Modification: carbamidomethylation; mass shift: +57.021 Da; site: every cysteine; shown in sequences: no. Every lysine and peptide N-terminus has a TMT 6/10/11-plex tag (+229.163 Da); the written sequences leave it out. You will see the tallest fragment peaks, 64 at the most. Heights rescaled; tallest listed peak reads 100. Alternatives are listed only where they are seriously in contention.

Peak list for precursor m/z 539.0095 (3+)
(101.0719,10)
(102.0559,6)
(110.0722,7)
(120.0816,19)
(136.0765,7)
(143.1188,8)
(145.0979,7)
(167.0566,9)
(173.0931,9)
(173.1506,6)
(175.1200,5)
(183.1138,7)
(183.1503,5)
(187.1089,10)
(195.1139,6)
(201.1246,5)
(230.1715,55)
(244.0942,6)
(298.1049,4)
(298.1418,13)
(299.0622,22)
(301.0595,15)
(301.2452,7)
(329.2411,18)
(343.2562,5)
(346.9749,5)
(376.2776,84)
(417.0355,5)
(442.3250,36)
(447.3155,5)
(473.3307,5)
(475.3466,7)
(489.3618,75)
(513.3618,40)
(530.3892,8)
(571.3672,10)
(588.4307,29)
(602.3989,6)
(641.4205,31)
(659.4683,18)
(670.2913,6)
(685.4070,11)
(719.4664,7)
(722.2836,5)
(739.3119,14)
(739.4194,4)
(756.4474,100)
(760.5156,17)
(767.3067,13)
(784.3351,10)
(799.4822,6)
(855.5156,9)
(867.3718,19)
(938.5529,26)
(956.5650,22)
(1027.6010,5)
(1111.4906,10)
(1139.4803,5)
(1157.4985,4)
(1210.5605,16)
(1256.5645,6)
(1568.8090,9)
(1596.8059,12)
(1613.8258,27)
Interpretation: VLAQDVTAVLK
ID confidence: high, 99%
Competing matches: none in contention
PTMs: only the fixed ones | Molecular formula: C68[13C]8H133N15[15N]2O20 | Calculated monoisotopic mass: 1614.0122 Da | Error: -3.4 ppm | Intensity explained: 62% | Precursor neutral mass: 1614.007 Da
Assigned peaks:
(101.0719,10) "imm(Q)"
(102.0559,6) "?"
(110.0722,7) "?"
(120.0816,19) "?"
(136.0765,7) "?"
(143.1188,8) "?"
(145.0979,7) "int(TA-CO)"
(167.0566,9) "?"
(173.0931,9) "int(TA)"
(173.1506,6) "?"
(175.1200,5) "?"
(183.1138,7) "int(VT-H2O)"
(183.1503,5) "?"
(187.1089,10) "?"
(195.1139,6) "?"
(201.1246,5) "int(VT)"
(230.1715,55) "cleaved tag"
(244.0942,6) "int(QD)"
(298.1049,4) "?"
(298.1418,13) "?"
(299.0622,22) "?"
(301.0595,15) "?"
(301.2452,7) "a1"
(329.2411,18) "b1"
(343.2562,5) "?"
(346.9749,5) "?"
(376.2776,84) "y1"
(417.0355,5) "?"
(442.3250,36) "b2"
(447.3155,5) "?"
(473.3307,5) "?"
(475.3466,7) "?"
(489.3618,75) "y2"
(513.3618,40) "b3"
(530.3892,8) "?"
(571.3672,10) "?"
(588.4307,29) "y3"
(602.3989,6) "?"
(641.4205,31) "b4"
(659.4683,18) "y4"
(670.2913,6) "?"
(685.4070,11) "?"
(719.4664,7) "?"
(722.2836,5) "?"
(739.3119,14) "?"
(739.4194,4) "b5-NH3"
(756.4474,100) "b5"
(760.5156,17) "y5"
(767.3067,13) "?"
(784.3351,10) "?"
(799.4822,6) "?"
(855.5156,9) "b6"
(867.3718,19) "?"
(938.5529,26) "b7-H2O"
(956.5650,22) "b7"
(1027.6010,5) "b8"
(1111.4906,10) "?"
(1139.4803,5) "?"
(1157.4985,4) "?"
(1210.5605,16) "?"
(1256.5645,6) "?"
(1568.8090,9) "?"
(1596.8059,12) "?"
(1613.8258,27) "?"

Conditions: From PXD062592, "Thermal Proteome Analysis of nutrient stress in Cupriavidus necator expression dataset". The sample under study is from Cupriavidus necator H16. Sample conditions: strain: H16; material: cells. The proteins had been digested by trypsin. Acquired on Q Exactive. Multiply charged fragments may be listed at their singly charged m/z, since the data were charge-deconvoluted.